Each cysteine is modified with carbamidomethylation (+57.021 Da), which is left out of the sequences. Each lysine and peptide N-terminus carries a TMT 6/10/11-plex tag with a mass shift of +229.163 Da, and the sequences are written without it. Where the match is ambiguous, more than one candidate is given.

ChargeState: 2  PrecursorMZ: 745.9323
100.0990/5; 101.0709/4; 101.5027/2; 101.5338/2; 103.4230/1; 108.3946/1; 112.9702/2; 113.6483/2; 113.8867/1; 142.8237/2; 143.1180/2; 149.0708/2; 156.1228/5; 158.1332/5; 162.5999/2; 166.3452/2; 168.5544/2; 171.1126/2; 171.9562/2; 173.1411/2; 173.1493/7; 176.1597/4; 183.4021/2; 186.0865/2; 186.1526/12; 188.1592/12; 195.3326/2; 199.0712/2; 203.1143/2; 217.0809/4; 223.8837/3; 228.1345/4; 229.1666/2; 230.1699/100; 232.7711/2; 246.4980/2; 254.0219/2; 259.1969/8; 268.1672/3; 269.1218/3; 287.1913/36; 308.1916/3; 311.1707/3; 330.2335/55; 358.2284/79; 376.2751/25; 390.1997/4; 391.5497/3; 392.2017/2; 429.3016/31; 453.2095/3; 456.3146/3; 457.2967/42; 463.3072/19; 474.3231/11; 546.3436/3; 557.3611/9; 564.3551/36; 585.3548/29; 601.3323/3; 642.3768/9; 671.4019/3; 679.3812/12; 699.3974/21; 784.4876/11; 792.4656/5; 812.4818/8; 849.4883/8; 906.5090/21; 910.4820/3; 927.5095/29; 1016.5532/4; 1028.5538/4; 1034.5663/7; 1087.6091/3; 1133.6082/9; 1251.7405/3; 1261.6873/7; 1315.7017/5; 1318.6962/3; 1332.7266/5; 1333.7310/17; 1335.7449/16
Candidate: GAVQGGLDTSK - confident
Mass error: -0.4 ppm
Intensity explained: 76%
Bond coverage: 10 of 10
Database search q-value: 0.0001
From protein: Perilipin-4 (PLIN4, Q96Q06)
Protein's organism: Homo sapiens
Measured neutral mass: 1489.850 Da
Order not shown by the fragments: none
Identified fragments: 101.0709 imm(Q); 143.1180 internal AV-CO; 171.1126 internal AV; 186.0865 internal QG; 199.0712 internal DT-H2O; 217.0809 internal DT; 228.1345 internal VQ; 230.1699 whole tag; 259.1969 a1; 287.1913 b1; 330.2335 a2; 358.2284 b2; 376.2751 y1; 429.3016 a3; 457.2967 b3; 463.3072 y2; 546.3436 y3-H2O; 557.3611 a4; 564.3551 y3; 585.3548 b4; 642.3768 b5; 671.4019 a6; 679.3812 y4; 699.3974 b6; 784.4876 a7; 792.4656 y5; 812.4818 b7; 849.4883 y6; 906.5090 y7; 910.4820 b8-NH3; 927.5095 b8; 1016.5532 y8-H2O; 1028.5538 b9; 1034.5663 y8

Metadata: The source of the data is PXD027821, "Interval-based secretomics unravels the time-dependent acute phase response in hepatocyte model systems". The sample material stems from Homo sapiens. Secretomes dried, processed by SP3, digested with trypsin/LysC, TMT-labelled, pooled, high-pH reversed-phase fractionated into 8 fractions; nanoLC C18 50 cm, DDA on Q Exactive Plus or Orbitrap Fusion Lumos. Conditions of this sample: material: secretome (cell culture supernatant). Proteins were proteolysed with trypsin.